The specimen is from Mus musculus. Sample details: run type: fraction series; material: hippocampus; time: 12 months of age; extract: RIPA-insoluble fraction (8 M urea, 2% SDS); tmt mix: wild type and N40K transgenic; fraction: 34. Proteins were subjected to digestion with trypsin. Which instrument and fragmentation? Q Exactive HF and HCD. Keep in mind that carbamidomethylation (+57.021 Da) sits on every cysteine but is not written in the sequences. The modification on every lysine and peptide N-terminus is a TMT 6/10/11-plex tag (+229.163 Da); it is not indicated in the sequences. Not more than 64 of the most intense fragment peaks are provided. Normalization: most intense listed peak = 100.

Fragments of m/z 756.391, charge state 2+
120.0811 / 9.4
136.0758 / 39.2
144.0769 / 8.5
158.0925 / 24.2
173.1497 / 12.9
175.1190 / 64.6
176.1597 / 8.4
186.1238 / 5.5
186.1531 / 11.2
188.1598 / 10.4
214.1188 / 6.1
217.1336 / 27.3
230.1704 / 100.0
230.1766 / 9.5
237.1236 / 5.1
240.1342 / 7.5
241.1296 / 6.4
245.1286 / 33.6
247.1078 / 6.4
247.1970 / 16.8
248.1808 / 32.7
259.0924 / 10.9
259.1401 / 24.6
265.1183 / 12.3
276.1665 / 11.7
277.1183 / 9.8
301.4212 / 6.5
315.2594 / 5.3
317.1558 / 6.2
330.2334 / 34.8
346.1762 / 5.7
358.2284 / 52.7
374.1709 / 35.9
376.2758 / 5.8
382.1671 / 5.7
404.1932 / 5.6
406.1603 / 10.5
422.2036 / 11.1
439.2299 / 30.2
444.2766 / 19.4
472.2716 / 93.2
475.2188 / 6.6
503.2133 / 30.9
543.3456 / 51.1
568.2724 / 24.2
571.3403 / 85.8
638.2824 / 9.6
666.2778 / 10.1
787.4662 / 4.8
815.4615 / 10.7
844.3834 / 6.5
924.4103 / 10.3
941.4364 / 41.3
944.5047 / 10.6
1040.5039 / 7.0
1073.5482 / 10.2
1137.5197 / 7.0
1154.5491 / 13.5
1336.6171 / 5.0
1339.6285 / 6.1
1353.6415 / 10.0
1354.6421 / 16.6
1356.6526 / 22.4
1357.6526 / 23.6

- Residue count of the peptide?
  Its length is 10 residues.

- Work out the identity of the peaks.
  175.1190 y1; 276.1665 y2; 439.2299 y3; 568.2724 y4; 844.3834 y6; 941.4364 y7; 1040.5039 y8; 1154.5491 y9; 358.2284 b1; 472.2716 b2; 571.3403 b3; 815.4615 b5; 944.5047 b6; 1073.5482 b7; 158.0925 y1-NH3; 259.1401 y2-NH3; 422.2036 y3-NH3; 924.4103 y7-NH3; 1137.5197 y9-NH3; 330.2334 a1; 444.2766 a2; 543.3456 a3; 787.4662 a5; 186.1238 internal-NV-CO; 214.1188 internal-NV; 217.1336 internal-PF-CO; 237.1236 internal-YT-CO; 245.1286 internal-PF; 247.1078 internal-YT-H2O; 259.0924 internal-EE; 265.1183 internal-YT; 277.1183 internal-FE; 374.1709 internal-PFE; 406.1603 internal-FEE; 503.2133 internal-PFEE; 666.2778 internal-PFEEY; 120.0811 imm. F; 136.0758 imm. Y; 230.1704 whole tag

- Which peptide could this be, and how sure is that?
  QNVPFEEYTR
Probability: 99%

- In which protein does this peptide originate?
  Centrosomal protein of 83 kDa (Cep83, Q9D5R3), residues 596 to 605.

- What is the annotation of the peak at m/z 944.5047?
  The peak at m/z 944.5047 is assigned to b6, which represents the first 6 residues (QNVPFE), charge 1+.

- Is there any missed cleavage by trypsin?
  No missed sites.

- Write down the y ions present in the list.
  y1, y2, y3, y4, y6, y7, y8 and y9.